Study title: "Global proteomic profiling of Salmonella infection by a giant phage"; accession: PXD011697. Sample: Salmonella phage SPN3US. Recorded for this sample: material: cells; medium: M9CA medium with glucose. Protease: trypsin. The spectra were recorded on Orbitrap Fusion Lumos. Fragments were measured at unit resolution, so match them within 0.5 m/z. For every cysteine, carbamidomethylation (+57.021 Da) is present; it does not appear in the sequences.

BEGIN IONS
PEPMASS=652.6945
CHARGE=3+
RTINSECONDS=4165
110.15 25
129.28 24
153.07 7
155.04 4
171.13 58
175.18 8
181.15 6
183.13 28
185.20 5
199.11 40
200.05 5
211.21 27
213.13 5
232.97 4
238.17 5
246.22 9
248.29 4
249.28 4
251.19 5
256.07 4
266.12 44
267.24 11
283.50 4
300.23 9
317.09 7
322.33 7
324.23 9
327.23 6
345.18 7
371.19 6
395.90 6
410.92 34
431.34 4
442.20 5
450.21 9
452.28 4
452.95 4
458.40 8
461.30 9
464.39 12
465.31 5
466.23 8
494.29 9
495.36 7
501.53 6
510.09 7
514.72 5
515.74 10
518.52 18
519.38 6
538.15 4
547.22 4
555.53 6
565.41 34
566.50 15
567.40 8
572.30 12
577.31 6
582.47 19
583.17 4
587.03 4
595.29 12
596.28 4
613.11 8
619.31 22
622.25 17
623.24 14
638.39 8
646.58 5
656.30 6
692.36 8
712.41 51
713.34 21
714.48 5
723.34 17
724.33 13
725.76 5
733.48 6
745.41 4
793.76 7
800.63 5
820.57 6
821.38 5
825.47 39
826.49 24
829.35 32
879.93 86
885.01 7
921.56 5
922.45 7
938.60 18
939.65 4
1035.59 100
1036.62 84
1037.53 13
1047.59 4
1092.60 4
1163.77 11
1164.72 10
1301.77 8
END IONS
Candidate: TPTGDAIHKPLIFTFAAR
Probability: 0.99
Calculated monoisotopic mass: 1955.0629 Da; Precursor mass error: -0.6 ppm; Share of listed intensity explained: 56%; Backbone bonds with an ion: 14 of 17; Protein match: Putative tail sheath protein (SPN3US_0256, G5DEZ9); Residues: 28-45
Peak labels: {"110.15": "immonium H", "171.13": "a2", "175.18": "y1", "181.15": "b2-H2O", "199.11": "b2", "246.22": "y2", "300.23": "b3 or y3-NH3", "461.30": "b9++", "464.39": "y4", "465.31": "y4 13C", "518.52": "y9++", "565.41": "y5", "582.47": "y10++", "619.31": "y17+++", "638.39": "b7-H2O", "656.30": "b7", "712.41": "y6", "713.34": "y6 13C", "800.63": "y14++", "825.47": "y7", "826.49": "y7 13C", "829.35": "y15++", "879.93": "y16++", "938.60": "y8", "939.65": "y8 13C", "1035.59": "y9", "1036.62": "y9 13C", "1163.77": "y10", "1164.72": "y10 13C"}